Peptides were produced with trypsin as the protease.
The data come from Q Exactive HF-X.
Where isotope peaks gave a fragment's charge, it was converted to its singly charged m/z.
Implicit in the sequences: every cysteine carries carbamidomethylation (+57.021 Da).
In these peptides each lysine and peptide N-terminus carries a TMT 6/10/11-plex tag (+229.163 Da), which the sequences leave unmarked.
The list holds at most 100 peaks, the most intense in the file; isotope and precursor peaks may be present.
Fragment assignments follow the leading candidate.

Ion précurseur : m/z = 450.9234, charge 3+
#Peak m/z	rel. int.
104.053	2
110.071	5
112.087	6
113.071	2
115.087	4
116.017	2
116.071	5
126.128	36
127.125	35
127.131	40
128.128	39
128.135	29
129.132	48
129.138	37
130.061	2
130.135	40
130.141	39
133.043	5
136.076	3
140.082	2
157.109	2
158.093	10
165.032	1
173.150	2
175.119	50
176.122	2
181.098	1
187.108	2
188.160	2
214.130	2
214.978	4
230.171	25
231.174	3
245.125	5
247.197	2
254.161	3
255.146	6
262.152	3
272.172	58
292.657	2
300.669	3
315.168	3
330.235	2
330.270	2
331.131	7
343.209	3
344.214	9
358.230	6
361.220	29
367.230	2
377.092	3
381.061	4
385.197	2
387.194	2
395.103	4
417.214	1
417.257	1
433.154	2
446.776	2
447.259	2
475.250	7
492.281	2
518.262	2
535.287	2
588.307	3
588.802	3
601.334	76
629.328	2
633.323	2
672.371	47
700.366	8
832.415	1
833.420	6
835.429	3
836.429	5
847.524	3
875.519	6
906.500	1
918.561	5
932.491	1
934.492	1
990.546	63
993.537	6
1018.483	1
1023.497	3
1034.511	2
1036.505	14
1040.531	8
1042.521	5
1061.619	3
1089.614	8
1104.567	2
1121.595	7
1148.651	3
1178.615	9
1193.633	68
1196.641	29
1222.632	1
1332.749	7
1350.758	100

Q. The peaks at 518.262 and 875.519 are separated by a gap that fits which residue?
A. The gap is 357.257, which matches lysine (K) with a TMT 6/10/11-plex tag, residue mass 357.258.

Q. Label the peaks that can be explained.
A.
- imm. R-NH3, 112.087
- reporter, 126.128
- reporter, 127.125
- reporter, 127.131
- reporter, 128.128
- reporter, 128.135
- reporter, 129.132
- reporter, 129.138
- reporter, 130.135
- reporter, 130.141
- imm. C(cam), 133.043
- y1-H2O, 157.109
- y1-NH3, 158.093
- y1, 175.119
- y1 13C, 176.122
- whole tag, 230.171
- whole tag 13C, 231.174
- y2-NH3, 245.125
- y2, 262.152
- a1, 330.235
- y3-H2O, 343.209
- b1, 358.230
- y3, 361.220
- y5++, 417.257
- b2, 518.262
- CKD internal, 633.323
- a3, 847.524
- b3, 875.519
- b4, 990.546
- y6, 993.537
- a5, 1061.619
- b5, 1089.614
- precursor, 1350.758

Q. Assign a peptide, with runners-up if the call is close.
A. QCKDVSR
Reliability: almost certain, 99%

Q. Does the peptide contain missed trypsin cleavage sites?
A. Cleavage did not occur after K3; the total is 1.

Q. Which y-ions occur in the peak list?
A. y1, y2, y3, y5 and y6.

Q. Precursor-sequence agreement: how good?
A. Expected m/z 450.9236; deviation -0.5 ppm.